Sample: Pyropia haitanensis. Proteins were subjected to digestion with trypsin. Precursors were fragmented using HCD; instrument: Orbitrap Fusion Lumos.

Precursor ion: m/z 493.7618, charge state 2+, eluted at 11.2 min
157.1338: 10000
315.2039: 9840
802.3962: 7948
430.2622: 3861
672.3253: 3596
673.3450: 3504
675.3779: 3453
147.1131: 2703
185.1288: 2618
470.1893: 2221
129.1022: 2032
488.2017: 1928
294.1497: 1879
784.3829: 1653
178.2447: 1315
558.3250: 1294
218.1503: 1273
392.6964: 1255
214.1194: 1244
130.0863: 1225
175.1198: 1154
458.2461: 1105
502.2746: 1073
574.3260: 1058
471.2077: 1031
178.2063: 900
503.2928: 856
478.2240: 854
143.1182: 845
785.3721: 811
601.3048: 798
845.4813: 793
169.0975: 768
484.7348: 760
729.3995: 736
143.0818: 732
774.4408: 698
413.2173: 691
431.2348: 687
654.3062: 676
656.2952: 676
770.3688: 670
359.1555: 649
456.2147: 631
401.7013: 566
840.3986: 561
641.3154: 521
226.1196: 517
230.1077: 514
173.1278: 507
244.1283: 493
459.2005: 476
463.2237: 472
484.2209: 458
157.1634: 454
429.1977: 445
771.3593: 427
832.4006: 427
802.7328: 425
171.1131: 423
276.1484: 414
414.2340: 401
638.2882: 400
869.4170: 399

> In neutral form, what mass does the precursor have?
985.509 Da = 2 × (m/z − 1.00728).

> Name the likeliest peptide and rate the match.
1. AIEDKDPAK (99%)

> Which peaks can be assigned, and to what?
y1-H2O: 129.1022
y1-NH3: 130.0863
y1: 147.1131
a2: 157.1338
int PA: 169.0975
b2: 185.1288
y2: 218.1503
int DK: 244.1283
y3: 315.2039
int DKD: 359.1555
y7-H2O 2+: 392.6964
y7 2+: 401.7013
b4: 429.1977
y8 2+: 458.2461
int EDKD: 488.2017
y5: 558.3250
b6-H2O: 654.3062
b6: 672.3253
y6: 673.3450
y7-H2O: 784.3829
y7-NH3: 785.3721
y7: 802.3962

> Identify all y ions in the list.
y1, y2, y3, y5, y6, y7 and y8.

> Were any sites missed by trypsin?
1: after K5.

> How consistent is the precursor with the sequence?
The expected m/z is 493.7613, making the error +1.0 ppm.

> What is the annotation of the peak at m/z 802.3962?
The peak at m/z 802.3962 belongs to y7, i.e. the last 7 residues (EDKDPAK), charge 1+.